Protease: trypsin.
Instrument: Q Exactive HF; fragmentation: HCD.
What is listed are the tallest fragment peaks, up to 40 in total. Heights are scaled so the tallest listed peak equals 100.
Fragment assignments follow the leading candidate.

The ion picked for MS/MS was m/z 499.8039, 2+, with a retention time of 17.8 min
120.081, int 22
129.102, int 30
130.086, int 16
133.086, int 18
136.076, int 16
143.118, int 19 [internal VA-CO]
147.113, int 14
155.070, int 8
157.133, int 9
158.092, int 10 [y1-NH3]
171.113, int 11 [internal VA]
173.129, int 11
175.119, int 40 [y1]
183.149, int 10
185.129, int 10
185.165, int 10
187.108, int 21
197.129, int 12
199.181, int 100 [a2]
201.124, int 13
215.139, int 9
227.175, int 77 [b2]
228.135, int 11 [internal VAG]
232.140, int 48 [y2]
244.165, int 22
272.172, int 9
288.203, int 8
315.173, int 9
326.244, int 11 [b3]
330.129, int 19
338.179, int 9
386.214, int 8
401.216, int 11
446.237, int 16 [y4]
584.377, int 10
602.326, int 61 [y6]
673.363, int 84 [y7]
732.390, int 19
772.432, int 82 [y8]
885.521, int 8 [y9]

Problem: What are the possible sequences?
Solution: LIVAGVVDGR [firm]

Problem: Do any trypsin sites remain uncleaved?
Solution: No missed sites.